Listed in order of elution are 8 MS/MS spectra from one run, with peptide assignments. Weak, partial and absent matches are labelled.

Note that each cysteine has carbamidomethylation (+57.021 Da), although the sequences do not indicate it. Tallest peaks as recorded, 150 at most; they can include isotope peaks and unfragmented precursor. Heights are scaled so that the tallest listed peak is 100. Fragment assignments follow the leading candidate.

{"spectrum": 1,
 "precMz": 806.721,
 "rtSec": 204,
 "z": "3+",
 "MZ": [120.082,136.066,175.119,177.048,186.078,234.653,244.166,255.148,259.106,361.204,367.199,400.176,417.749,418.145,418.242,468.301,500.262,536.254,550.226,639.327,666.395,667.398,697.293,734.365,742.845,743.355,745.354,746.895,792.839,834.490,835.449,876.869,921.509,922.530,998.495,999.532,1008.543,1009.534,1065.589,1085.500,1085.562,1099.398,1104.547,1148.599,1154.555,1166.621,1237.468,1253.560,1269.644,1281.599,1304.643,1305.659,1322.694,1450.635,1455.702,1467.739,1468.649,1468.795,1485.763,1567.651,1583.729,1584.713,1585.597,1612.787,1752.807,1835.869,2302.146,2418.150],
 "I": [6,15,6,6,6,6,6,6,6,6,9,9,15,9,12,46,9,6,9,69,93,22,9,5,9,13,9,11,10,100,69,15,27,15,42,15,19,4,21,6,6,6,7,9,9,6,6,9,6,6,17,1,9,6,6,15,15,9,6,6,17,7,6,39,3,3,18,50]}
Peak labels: 175.119 [y1 +R]; 468.301 [y4 +PPV]; 234.653 [y4^2]; 666.395 [y6 +PT]; 834.490 [y8 +PA]; 417.749 [y8^2]; 921.509 [y9 +S]; 1008.543 [y10 +S]; 1065.589 [y11 +G]; 1166.621 [y12 +T]; 1583.729 [y15 +YSS(ph)]; 639.327 [b6]; 835.449 [b8 +PV]; 998.495 [b9 +Y]; 1085.562 [b10 +S]; 792.839 [b15^2]; 876.869 [b17^2 +PA]; 1148.599 [y12-H2O]; 1322.694 [y14-H3PO4]; 1485.763 [y15-H3PO4]; 1154.555 [b11-H3PO4]; 697.293 [b13-NH3^2]; 1567.651 [b15-NH3]; 2418.150 [precursor]; 367.199 [int. PAPT]; 667.398 [y6 iso1]
Ranked matches:
1. RPSPSNPVYSS(ph)TGSSPAPTPPVR: 0.80
2. RPSPSNPVYS(ph)STGSSPAPTPPVR: 0.10
3. RPSPSNPVYSST(ph)GSSPAPTPPVR: 0.05
These differ only in where the modification sits.

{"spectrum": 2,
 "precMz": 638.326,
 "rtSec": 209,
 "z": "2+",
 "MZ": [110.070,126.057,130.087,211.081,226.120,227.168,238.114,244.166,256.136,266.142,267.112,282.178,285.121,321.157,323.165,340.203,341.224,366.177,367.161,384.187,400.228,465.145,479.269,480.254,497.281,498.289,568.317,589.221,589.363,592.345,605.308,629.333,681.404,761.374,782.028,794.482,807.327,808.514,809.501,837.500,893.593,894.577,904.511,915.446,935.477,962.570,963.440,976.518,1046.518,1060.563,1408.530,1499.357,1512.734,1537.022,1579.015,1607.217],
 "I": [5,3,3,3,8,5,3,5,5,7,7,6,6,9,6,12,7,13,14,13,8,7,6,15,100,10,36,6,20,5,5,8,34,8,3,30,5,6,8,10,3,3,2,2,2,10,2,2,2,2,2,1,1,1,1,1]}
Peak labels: 400.228 [y3 +PQR]; 497.281 [y4 +P]; 568.317 [y5 +A]; 681.404 [y6 +L]; 794.482 [y7 +L]; 1060.563 [y9 +S(ph)V]; 479.269 [y4-H2O]; 480.254 [y4-NH3]; 962.570 [y9-H3PO4]; 285.121 [b3-H3PO4]; 384.187 [b4-H3PO4]; 226.120 [int. PQ]; 282.178 [int. LAP]; 498.289 [y4 iso1]
Ranked matches:
1. QSS(ph)VLLAPPQR: 0.95
Bond coverage: 6 of 10

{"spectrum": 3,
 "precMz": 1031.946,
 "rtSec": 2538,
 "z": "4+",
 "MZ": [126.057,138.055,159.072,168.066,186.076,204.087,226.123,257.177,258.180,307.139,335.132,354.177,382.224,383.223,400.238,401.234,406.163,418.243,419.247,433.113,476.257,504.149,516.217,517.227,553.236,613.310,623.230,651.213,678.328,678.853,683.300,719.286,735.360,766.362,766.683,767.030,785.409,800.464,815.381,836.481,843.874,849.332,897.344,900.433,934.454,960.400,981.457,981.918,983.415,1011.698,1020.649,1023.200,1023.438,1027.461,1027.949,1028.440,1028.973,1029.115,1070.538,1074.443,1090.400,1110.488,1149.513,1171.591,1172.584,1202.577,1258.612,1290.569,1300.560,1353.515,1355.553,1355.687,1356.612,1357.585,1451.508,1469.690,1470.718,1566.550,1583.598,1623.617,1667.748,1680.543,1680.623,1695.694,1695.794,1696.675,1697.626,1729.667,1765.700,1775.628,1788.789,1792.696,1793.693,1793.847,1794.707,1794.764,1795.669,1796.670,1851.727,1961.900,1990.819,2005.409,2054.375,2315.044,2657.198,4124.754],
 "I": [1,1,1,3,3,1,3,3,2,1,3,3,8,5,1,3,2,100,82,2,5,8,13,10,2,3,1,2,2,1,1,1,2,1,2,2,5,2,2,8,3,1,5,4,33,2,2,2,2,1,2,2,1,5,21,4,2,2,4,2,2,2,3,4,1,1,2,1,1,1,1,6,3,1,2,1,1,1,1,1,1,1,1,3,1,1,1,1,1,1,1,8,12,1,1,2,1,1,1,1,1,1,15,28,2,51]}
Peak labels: 476.257 [y4]; 613.310 [y5 +H]; 785.409 [y7 +TA]; 900.433 [y8 +D]; 1070.538 [y10 +GI]; 1171.591 [y11 +T]; 1258.612 [y12 +S]; 1355.687 [y13 +P]; 678.328 [y13^2]; 1469.690 [y14 +N]; 735.360 [y14^2]; 815.381 [y15^2 +C]; 843.874 [y16^2 +G]; 1961.900 [y19 +SST]; 981.457 [y19^2]; 2315.044 [y22 +PQQ]; 2657.198 [y26]; 1300.560 [y38^3]; 226.123 [b2 +QP]; 1583.598 [b15]; 1697.626 [b17 +GG]; 849.332 [b17^2]; 1149.513 [y22-NH3^2]; 433.113 [b4-NH3]; 504.149 [b5-NH3]; 651.213 [b6-NH3]; 1090.400 [b10-H2O]; 1451.508 [b14-NH3]; 1566.550 [b15-NH3]; 1680.623 [b17-NH3]; 1792.696 [b18-H2O]; 1793.693 [b18-NH3]; 897.344 [b18-NH3^2]; 1027.461 [precursor-H2O^4]; 4124.754 [precursor]; 354.177 [int. PQQ]; 1172.584 [y11 iso1]; 1794.707 [b18-NH3 iso1]
Ranked matches:
1. QPS(ph)GAFESSHM(ox)GGVDGGLPQQSSTGCNPSTGIDTAHGPFR: 0.90
Bond coverage: 17 of 39

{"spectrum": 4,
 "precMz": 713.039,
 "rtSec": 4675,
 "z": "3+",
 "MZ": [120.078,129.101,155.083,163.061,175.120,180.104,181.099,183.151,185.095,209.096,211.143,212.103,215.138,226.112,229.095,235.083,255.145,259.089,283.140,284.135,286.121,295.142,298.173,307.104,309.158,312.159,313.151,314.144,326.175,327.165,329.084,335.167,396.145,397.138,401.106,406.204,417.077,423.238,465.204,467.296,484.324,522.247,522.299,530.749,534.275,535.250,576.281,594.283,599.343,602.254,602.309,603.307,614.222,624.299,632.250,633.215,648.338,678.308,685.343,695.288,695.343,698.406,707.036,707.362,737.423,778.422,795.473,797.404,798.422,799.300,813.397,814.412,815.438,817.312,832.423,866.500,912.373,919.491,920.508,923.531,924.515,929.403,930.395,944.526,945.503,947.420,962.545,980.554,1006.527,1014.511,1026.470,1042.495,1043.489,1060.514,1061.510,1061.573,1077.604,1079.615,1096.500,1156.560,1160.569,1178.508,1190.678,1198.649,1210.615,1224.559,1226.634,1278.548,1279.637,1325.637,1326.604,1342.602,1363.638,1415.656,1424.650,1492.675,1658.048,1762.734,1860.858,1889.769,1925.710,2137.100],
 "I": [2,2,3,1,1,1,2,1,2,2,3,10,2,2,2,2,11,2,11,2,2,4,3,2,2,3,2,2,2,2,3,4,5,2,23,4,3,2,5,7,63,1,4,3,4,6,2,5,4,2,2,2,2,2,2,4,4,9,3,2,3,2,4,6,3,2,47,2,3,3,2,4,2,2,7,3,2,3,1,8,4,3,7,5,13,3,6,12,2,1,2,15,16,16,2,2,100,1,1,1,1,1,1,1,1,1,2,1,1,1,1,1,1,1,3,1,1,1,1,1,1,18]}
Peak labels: 175.120 [y1 +R]; 484.324 [y4 +PLV]; 599.343 [y5 +D]; 698.406 [y6 +V]; 795.473 [y7 +P]; 866.500 [y8 +A]; 923.531 [y9 +G]; 980.554 [y10 +G]; 1077.604 [y11 +P]; 1190.678 [y12 +I]; 947.420 [b8]; 1060.514 [b9 +I]; 530.749 [b9^2]; 467.296 [y4-NH3]; 209.096 [b2-NH3]; 295.142 [b3-H3PO4]; 423.238 [b4-H3PO4]; 632.250 [b5-H2O]; 817.312 [b7-NH3]; 929.403 [b8-H2O]; 930.395 [b8-NH3]; 465.204 [b8-H2O^2]; 962.545 [b9-H3PO4]; 1042.495 [b9-H2O]; 1043.489 [b9-NH3]; 522.247 [b9-NH3^2]; 1325.637 [b13-NH3]; 778.422 [b16-H3PO4^2]; 707.036 [precursor-H2O^3]; 707.362 [precursor-NH3^3]; 2137.100 [precursor]; 155.083 [int. PG]; 183.151 [int. IP-CO]; 211.143 [int. IP]; 212.103 [int. PGG]; 283.140 [int. PGGA]; 298.173 [int. PSL]; 1061.510 [b9 iso1]
Ranked matches:
1. QPS(ph)KEPSLIPGGAPVDPLVR: 0.75
2. QPSKEPS(ph)LIPGGAPVDPLVR: 0.20
These differ only in where the modification sits.

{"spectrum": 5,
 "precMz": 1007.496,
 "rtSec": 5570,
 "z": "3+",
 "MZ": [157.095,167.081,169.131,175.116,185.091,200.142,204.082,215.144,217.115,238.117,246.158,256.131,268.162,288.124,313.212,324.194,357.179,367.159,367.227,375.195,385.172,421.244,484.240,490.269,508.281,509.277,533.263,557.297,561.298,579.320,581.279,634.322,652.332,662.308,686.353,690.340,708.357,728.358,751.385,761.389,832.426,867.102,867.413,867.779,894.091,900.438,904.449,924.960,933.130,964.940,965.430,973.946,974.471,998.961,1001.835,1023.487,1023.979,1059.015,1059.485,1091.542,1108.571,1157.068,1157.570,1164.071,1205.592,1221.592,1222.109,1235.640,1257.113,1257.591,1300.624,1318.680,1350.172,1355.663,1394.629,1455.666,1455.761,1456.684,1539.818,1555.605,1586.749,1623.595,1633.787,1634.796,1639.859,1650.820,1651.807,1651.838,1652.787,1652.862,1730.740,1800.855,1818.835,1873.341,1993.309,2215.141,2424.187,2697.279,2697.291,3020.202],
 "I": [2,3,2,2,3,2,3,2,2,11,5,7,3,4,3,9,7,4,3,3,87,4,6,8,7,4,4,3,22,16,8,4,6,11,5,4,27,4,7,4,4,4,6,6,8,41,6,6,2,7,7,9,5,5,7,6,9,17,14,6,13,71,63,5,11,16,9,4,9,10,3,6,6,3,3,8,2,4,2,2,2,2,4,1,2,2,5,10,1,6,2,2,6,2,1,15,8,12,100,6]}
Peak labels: 175.116 [y1 +R]; 246.158 [y2 +A]; 375.195 [y3 +E]; 533.263 [y5 +SA]; 662.308 [y6 +E]; 761.389 [y7 +V]; 832.426 [y8 +A]; 1091.542 [y11 +TSA]; 1205.592 [y12 +N]; 1318.680 [y13 +L]; 728.358 [y14^2 +H]; 1651.838 [y16 +PV]; 1818.835 [y17 +S(ph)]; 973.946 [y18^2 +Q]; 1023.487 [y19^2 +V]; 1059.015 [y20^2 +A]; 1157.068 [y22^2 +PV]; 1221.592 [y23^2 +E]; 1257.113 [y24^2 +A]; 1300.624 [y25^2 +S]; 2697.291 [y26 +P]; 324.194 [b3 +(pyro)-QLV]; 421.244 [b4 +P]; 508.281 [b5 +S]; 579.320 [b6 +A]; 708.357 [b7 +E]; 1800.855 [y17-H2O]; 924.960 [y18-H3PO4^2]; 964.940 [y18-H2O^2]; 965.430 [y18-NH3^2]; 2215.141 [y22-H3PO4]; 2424.187 [y23-H2O]; 490.269 [b5-H2O]; 561.298 [b6-H2O]; 690.340 [b7-H2O]; 1001.835 [precursor-NH3^3]; 167.081 [int. PS-H2O]; 185.091 [int. PS]; 256.131 [int. PSA]; 385.172 [int. PSAE]; 1157.570 [y22^2 iso1]
Ranked matches:
1. (pyro)-QLVPSAEPVAVQS(ph)PVHLNTSAAVESAEAR: 0.99
Bond coverage: 21 of 28

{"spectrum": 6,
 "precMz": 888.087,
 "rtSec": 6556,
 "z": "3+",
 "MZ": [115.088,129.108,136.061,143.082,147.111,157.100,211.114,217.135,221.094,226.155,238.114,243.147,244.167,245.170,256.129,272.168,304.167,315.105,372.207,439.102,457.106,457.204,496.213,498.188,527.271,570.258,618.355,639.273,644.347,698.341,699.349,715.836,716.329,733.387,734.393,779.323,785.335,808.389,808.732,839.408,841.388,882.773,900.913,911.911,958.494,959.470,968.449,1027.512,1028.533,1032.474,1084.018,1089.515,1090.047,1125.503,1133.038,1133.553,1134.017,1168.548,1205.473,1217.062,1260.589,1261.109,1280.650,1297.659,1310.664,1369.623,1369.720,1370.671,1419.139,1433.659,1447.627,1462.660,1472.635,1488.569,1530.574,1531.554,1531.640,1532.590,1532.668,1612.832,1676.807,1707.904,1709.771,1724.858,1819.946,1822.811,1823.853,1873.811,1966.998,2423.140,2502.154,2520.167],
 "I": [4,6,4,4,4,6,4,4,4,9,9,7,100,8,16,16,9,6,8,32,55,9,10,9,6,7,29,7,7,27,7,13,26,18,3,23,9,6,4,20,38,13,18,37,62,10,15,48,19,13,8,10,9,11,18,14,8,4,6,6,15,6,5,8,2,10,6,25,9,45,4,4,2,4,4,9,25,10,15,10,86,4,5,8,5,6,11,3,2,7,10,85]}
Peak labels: 618.355 [y6]; 733.387 [y7 +D]; 958.494 [y9 +PQ]; 1125.503 [y10 +S(ph)]; 1822.811 [y16]; 911.911 [y16^2]; 968.449 [y17^2 +L]; 1032.474 [y19^2 +GA]; 1089.515 [y20^2 +N]; 1133.038 [y21^2 +S]; 1168.548 [y22^2 +A]; 2423.140 [y23 +S]; 2520.167 [y24 +P]; 1260.589 [y24^2]; 143.082 [b2 +AA]; 1027.512 [y10-H3PO4]; 1724.858 [y16-H3PO4]; 959.470 [y17-H2O^2]; 2502.154 [y24-H2O]; 639.273 [b8-NH3]; 115.088 [a2]; 256.129 [int. APS]; 457.204 [int. PSASN]; 734.393 [y7 iso1]
Ranked matches:
1. AAPSASNGALPTEQNKS(ph)PQDTGSVVR: 0.90
Bond coverage: 12 of 25

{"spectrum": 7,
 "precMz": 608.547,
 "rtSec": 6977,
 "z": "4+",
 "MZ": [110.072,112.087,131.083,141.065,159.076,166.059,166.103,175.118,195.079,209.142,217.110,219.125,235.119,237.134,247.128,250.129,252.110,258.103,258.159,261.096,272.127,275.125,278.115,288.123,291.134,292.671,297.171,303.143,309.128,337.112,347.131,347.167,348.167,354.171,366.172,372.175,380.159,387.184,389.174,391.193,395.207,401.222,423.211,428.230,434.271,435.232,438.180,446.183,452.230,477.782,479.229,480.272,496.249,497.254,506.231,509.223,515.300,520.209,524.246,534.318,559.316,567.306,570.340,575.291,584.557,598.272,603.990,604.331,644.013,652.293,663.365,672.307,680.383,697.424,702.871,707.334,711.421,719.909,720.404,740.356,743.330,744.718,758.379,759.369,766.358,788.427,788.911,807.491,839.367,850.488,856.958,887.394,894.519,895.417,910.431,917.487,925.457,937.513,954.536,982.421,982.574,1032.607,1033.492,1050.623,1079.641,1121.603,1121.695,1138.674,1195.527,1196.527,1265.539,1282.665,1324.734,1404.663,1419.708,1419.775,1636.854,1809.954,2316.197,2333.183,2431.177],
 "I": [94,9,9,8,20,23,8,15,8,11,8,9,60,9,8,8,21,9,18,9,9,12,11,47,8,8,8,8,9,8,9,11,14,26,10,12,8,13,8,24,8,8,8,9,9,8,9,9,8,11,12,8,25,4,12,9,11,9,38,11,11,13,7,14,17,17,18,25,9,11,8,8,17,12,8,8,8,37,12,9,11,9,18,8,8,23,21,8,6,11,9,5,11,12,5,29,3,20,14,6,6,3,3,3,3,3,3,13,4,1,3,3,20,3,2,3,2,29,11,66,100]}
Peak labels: 175.118 [y1 +R]; 515.300 [y4 +PSR]; 258.159 [y4^2]; 758.379 [y20^3]; 159.076 [b2 +TG]; 288.123 [b3 +E]; 387.184 [b4 +V]; 524.246 [b5 +H]; 895.417 [b8 +PHH]; 1195.527 [b11 +NGE]; 598.272 [b11^2]; 401.222 [y3-NH3]; 292.671 [y5-H3PO4^2]; 697.424 [y6-H3PO4]; 954.536 [y9-H3PO4]; 477.782 [y9-H3PO4^2]; 534.318 [y10-H3PO4^2]; 1138.674 [y11-H3PO4]; 1324.734 [y13-H3PO4]; 788.427 [y15-H3PO4^2]; 856.958 [y16-H3PO4^2]; 1809.954 [y17-H3PO4]; 141.065 [b2-H2O]; 506.231 [b5-H2O]; 740.356 [b7-H2O]; 131.083 [a2]; 496.249 [a5]; 2431.177 [precursor]; 309.128 [int. HNG]; 372.175 [int. HPH]; 110.072 [imm. H]; 112.087 [imm. R-NH3]; 497.254 [a5 iso1]; 1196.527 [b11 iso1]
Ranked matches:
1. TGEVHPHHNGEALSGILS(ph)PSRR: 0.85
2. TGEVHPHHNGEALS(ph)GILSPSRR: 0.10
These differ only in where the modification sits.
Bond coverage: 8 of 21

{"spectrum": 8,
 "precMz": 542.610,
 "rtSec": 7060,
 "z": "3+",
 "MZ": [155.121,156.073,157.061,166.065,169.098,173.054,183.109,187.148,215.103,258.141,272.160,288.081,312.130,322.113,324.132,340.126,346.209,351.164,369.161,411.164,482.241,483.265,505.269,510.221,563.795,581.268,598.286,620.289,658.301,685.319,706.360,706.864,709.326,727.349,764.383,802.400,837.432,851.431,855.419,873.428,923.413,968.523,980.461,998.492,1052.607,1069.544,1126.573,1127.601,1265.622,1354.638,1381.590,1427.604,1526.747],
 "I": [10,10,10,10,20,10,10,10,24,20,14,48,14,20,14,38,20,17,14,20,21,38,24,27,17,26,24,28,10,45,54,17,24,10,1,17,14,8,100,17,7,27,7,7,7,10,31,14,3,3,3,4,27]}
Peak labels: 346.209 [y3 +AQK]; 483.265 [y4 +H]; 598.286 [y5 +D]; 685.319 [y6 +S]; 855.419 [y8 +GI]; 968.523 [y9 +I]; 1069.544 [y10 +T]; 1126.573 [y11 +G]; 563.795 [y11^2]; 706.360 [y14^2 +GDI]; 1526.747 [y15 +D]; 215.103 [b2 +VD]; 658.301 [b7]; 258.141 [y2-NH3]; 581.268 [y5-NH3]; 837.432 [y8-H2O]; 173.054 [int. DG]; 272.160 [int. IGT]; 288.081 [int. DGD]; 322.113 [int. SDH-H2O]; 324.132 [int. DHA]; 340.126 [int. SDH]; 706.864 [y14^2 iso1]
Ranked matches:
1. VDGDIGTIGISDHAQK: 0.99
Bond coverage: 10 of 15

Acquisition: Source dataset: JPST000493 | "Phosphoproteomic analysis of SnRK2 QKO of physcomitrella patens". Experimental condition: organism: Physcomitrella patens. The proteins were cleaved with trypsin. MS used: TripleTOF 5600.